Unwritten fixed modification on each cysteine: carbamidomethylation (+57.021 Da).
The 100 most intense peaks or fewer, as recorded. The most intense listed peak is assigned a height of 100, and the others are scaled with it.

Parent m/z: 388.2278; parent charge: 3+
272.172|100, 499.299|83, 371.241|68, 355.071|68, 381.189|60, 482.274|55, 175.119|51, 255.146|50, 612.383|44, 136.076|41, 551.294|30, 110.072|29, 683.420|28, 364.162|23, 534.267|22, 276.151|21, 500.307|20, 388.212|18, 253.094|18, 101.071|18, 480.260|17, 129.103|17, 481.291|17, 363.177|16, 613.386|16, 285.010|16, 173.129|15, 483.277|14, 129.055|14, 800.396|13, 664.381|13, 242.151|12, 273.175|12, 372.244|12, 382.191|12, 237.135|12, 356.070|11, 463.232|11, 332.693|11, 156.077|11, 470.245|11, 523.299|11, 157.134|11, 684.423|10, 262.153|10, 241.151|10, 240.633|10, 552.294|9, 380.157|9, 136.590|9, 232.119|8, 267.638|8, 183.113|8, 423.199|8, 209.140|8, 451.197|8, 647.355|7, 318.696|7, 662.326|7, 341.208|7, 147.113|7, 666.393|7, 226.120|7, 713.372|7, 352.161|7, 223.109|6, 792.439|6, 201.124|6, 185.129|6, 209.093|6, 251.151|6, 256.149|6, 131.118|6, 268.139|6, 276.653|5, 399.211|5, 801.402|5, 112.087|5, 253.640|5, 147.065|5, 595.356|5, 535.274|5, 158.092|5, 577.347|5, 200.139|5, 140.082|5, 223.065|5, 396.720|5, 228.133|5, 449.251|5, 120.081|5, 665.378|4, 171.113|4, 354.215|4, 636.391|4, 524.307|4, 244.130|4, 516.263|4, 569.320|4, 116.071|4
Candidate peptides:
  KDHVALQVPR | very strong, 99%
Elemental formula: C51H87N17O14
Calculated monoisotopic mass: 1161.6618 Da
Explained intensity: 73%
Cleavages seen: 8 of 9
From protein: Protein chibby homolog 2 (CBY2, Q8NA61)
Order taken from the database: K1-D2
What each peak is: 175.119 [y1], 272.172 [y2], 136.590 [y2^2], 371.241 [y3], 499.299 [y4], 612.383 [y5], 683.420 [y6], 244.130 [b2], 381.189 [b3], 480.260 [b4], 240.633 [b4^2], 551.294 [b5], 276.151 [b5^2], 664.381 [b6], 332.693 [b6^2], 792.439 [b7], 396.720 [b7^2], 158.092 [y1-NH3], 255.146 [y2-NH3], 354.215 [y3-NH3], 481.291 [y4-H2O], 482.274 [y4-NH3], 595.356 [y5-NH3], 666.393 [y6-NH3], 226.120 [b2-H2O], 363.177 [b3-H2O], 364.162 [b3-NH3], 463.232 [b4-NH3], 232.119 [b4-NH3^2], 534.267 [b5-NH3], 267.638 [b5-NH3^2], 647.355 [b6-NH3], 523.299 [a5], 157.134 [internal AL-CO], 171.113 [internal VA], 185.129 [internal AL], 200.139 [internal QV-CO], 209.140 [internal HV-CO], 228.133 [internal QV], 237.135 [internal HV], 242.151 [internal LQ], 253.094 [internal DH], 352.161 [internal DHV], 423.199 [internal DHVA], 101.071 [Q immonium], 110.072 [H immonium], 112.087 [R-NH3 immonium], 256.149 [y2-NH3 isotope], 268.139 [b5-NH3^2 isotope], 273.175 [y2 isotope], 276.653 [b5^2 isotope], 372.244 [y3 isotope], 382.191 [b3 isotope], 483.277 [y4-NH3 isotope], 500.307 [y4 isotope], 535.274 [b5-NH3 isotope], 552.294 [b5 isotope], 613.386 [y5 isotope], 665.378 [b6 isotope], 684.423 [y6 isotope]

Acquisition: Material from Homo sapiens was analysed. Sample conditions: material: sperm; extract: acid-extracted protamines, gel bands of protamine 1 and 2. Proteins were cut into peptides with trypsin. Instrument of acquisition: Orbitrap Fusion Lumos.